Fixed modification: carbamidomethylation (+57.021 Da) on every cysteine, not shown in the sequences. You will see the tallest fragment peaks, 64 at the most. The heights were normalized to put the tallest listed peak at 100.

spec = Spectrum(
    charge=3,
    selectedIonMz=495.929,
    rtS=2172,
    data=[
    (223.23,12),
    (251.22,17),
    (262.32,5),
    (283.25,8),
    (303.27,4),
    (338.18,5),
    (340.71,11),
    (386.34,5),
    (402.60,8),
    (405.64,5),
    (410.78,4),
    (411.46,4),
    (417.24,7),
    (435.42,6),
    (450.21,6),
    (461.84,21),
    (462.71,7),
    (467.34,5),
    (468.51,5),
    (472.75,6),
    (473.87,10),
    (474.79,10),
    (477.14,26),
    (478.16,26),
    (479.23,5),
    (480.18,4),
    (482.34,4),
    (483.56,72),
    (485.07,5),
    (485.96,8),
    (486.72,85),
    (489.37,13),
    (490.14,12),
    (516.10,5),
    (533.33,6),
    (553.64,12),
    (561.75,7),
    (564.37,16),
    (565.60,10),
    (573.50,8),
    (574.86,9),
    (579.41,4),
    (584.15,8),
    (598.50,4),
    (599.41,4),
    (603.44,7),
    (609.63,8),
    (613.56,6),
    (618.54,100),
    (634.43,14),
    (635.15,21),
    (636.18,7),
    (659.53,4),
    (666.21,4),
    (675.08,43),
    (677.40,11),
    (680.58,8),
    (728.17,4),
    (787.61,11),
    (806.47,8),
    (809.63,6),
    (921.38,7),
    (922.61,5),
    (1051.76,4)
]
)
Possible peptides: {"HISPELEDYVKR": 0.99}
Formula: C66H104N18O21
Intensity explained: 32%
Residues whose order the peaks leave open: D8-V10, K11-R12
Peak identities: y2 = 303.27, y5 = 680.58, y5^2 = 340.71, y6 = 809.63, y9^2 = 574.86, y10^2 = 618.54, y11^2 = 675.08, b2 = 251.22, b3 = 338.18, b4 = 435.42, b5 = 564.37, b6 = 677.40, b7 = 806.47, a2 = 223.23

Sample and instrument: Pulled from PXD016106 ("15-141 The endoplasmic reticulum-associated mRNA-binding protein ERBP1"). Sample species: Trypanosoma brucei. The digestion used trypsin. MS/MS on LTQ Orbitrap, fragmentation by CID. Fragments were measured at unit resolution, so match them within 0.5 m/z.